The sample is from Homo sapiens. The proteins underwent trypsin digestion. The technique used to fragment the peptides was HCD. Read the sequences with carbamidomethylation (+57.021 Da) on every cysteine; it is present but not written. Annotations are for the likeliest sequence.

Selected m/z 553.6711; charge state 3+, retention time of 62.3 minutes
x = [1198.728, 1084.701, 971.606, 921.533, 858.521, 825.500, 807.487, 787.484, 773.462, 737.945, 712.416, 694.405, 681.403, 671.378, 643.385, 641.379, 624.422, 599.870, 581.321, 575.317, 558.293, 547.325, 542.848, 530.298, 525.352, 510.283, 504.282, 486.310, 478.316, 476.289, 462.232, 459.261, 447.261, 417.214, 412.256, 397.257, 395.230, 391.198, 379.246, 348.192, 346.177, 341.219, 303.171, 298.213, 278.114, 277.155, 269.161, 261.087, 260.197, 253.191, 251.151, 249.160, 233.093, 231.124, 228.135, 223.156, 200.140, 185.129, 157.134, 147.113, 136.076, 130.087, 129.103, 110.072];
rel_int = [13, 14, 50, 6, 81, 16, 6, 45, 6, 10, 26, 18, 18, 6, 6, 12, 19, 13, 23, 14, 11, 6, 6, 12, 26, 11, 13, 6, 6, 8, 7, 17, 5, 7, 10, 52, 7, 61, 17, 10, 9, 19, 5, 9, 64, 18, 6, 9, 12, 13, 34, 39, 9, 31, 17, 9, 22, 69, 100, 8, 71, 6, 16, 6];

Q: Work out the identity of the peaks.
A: 110.072 is imm. H; 129.103 is y1-18; 130.087 is y1-17; 136.076 is imm. Y; 147.113 is y1; 157.134 is a2; 185.129 is b2; 200.140 is NL-28 internal; 223.156 is HL-28 internal; 228.135 is NL internal; 249.160 is LY-28 internal; 251.151 is HL internal; 260.197 is y2; 277.155 is LY internal; 278.114 is YN internal; 298.213 is b3; 341.219 is NLL internal; 348.192 is ALY internal; 379.246 is y3-18; 391.198 is LYN internal; 397.257 is y3; 412.256 is NLLA internal; 447.261 is LAYV internal; 478.316 is VKHL internal; 486.310 is y8^2; 504.282 is LYNL internal; 525.352 is y4; 542.848 is y9^2; 547.325 is a5; 558.293 is b5-17; 575.317 is b5; 599.870 is y10^2; 624.422 is y5; 671.378 is b6-17; 681.403 is y11^2; 737.945 is y12^2; 773.462 is y13^2; 787.484 is y6; 858.521 is y7; 971.606 is y8; 1198.728 is y10

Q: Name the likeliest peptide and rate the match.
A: LALYNLLAYVKHLK - 99%

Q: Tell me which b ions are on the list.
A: b2, b3 and b5.